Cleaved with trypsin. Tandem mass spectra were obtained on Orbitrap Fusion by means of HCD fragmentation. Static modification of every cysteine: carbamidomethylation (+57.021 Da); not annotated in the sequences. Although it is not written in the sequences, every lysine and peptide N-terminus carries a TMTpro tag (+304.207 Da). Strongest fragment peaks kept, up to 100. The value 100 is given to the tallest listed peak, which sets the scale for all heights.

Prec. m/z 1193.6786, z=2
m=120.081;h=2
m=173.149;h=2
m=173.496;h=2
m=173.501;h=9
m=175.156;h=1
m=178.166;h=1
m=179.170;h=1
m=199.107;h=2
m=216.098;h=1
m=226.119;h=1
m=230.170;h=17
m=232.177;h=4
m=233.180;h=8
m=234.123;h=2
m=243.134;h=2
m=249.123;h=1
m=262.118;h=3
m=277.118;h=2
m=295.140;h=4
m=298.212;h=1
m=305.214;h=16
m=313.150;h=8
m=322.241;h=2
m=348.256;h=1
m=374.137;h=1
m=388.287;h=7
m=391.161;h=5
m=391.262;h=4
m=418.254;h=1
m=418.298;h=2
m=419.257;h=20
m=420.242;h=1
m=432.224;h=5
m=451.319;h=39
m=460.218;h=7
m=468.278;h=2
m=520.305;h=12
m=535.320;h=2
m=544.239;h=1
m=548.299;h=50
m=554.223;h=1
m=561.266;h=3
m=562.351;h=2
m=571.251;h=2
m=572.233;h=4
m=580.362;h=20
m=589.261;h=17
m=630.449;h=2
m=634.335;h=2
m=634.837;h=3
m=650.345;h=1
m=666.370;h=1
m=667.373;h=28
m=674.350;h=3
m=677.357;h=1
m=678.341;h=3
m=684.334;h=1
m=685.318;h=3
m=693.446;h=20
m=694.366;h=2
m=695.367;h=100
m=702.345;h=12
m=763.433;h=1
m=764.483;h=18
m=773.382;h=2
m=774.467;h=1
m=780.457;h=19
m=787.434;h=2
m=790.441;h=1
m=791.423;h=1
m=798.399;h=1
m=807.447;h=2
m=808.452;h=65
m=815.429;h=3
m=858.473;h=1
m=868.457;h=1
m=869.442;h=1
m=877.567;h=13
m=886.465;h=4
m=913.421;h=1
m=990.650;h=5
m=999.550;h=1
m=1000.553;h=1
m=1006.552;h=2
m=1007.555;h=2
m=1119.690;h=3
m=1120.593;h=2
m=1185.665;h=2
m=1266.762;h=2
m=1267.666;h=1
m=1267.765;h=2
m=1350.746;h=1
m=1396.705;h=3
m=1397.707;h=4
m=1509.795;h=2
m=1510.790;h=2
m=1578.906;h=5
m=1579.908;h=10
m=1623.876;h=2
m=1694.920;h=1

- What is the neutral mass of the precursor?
  Subtract 1.00728 from the m/z and multiply the result by 2: 2385.343 Da.

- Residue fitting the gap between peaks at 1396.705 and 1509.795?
  Subtraction gives 113.090, which matches the residue mass of leucine or isoleucine (L/I) (113.084).

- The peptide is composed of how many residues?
  The peptide has 15 residues.

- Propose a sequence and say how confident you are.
  NEFIPTNFEILALEK (99%)

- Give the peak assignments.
  120.08 [imm. F], 199.11 [PT internal], 216.10 [TN internal], 234.12 [NF-CO internal], 243.13 [EI internal], 249.12 [EF-CO internal], 262.12 [NF internal], 277.12 [EF internal], 295.14 [PTN-H2O internal], 298.21 [ILA internal], 305.21 [tag ion], 313.15 [PTN internal], 391.16 [NFE internal], 391.26 [a1], 419.26 [b1], 451.32 [y1], 460.22 [PTNF internal], 520.31 [a2], 548.30 [b2], 562.35 [y2-H2O], 580.36 [y2], 589.26 [PTNFE internal], 667.37 [a3], 677.36 [b3-H2O], 678.34 [b3-NH3], 693.45 [y3], 695.37 [b3], 702.35 [PTNFEI internal], 764.48 [y4], 780.46 [a4], 790.44 [b4-H2O], 791.42 [b4-NH3], 808.45 [b4], 877.57 [y5], 990.65 [y6], 1006.55 [b6], 1007.56 [b6 M+1], 1119.69 [y7], 1120.59 [b7], 1266.76 [y8], 1267.67 [b8], 1267.77 [y8 M+1], 1396.71 [b9], 1397.71 [b9 M+1], 1509.80 [b10], 1510.79 [b10 M+1], 1578.91 [y11]

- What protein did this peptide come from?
  Insulin-degrading enzyme (Ide, P35559), residues 528 to 542.

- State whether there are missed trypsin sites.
  None present.

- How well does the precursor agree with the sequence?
  Error -0.6 ppm vs. calculated m/z 1193.6793.

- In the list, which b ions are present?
  b1, b2, b3, b4, b6, b7, b8, b9 and b10.